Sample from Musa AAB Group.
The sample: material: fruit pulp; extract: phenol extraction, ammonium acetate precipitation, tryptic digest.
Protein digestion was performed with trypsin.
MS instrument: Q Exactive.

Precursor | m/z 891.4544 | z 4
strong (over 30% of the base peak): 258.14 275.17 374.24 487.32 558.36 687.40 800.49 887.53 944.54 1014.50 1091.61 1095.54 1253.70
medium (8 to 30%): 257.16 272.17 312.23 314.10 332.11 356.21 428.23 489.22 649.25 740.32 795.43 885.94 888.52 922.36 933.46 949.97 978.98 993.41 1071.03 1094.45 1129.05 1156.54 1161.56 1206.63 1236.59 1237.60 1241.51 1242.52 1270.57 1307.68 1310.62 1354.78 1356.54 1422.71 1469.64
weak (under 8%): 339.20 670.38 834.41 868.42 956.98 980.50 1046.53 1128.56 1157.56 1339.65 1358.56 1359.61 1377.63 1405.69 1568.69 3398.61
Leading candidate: NLKPVNEGGGEPPHSSLGWAIDTDFGSLEALVQK, probability 99%
Mods: none
Chemical formula: C158H244N42O52
Mass error: +4.1 ppm
Bonds covered: 17 of 33
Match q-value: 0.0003
Measured neutral mass: 3561.788 Da
Order not fixed by the main ion series: N1-E7, G8-E11, P12-G18, Q33-K34
Annotation:
y2-H2O: 257.16
y2-NH3: 258.14
y2: 275.17
int. DTD-H2O: 314.10
int. DTD: 332.11
b3-NH3: 339.20
y3: 374.24
int. LGWA: 428.23
y4: 487.32
y5: 558.36
y6-NH3: 670.38
y6: 687.40
b7: 795.43
y7: 800.49
b18(2+): 885.94
y8: 887.53
y9: 944.54
b19(2+): 978.98
b20(2+): 1014.50
b21(2+): 1071.03
y10: 1091.61
b11: 1095.54
b22(2+): 1128.56
y21-NH3(2+): 1129.05
y11: 1206.63
b24(2+): 1236.59
y12: 1307.68
y13-NH3: 1405.69
y13: 1422.71
b33-H2O: 3398.61